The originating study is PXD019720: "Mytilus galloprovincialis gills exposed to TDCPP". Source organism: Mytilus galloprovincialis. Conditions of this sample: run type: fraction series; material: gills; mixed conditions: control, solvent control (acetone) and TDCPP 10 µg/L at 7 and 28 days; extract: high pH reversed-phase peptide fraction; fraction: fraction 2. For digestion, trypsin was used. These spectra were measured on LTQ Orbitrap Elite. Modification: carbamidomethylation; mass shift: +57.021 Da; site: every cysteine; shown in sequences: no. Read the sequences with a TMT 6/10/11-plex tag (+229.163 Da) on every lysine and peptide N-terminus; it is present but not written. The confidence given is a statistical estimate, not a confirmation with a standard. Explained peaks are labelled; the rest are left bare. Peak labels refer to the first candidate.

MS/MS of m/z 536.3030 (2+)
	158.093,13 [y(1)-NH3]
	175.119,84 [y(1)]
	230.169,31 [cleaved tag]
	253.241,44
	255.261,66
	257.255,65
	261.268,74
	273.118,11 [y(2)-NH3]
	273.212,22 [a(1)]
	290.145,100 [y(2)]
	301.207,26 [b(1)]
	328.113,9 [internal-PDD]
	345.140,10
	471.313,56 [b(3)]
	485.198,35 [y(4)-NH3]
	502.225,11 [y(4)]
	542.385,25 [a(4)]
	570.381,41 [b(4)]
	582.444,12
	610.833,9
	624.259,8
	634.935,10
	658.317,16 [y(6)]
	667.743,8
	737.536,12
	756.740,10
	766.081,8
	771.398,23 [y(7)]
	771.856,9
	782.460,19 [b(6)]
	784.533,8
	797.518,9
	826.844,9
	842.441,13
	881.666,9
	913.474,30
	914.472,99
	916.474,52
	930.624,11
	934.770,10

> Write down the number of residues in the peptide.
8 residues in total.

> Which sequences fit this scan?
AIGVPDDR 0.99

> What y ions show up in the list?
y1, y2, y4, y6 and y7.

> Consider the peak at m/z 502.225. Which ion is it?
What appears at m/z 502.225 is y(4), namely the last 4 residues (PDDR), charge 1+.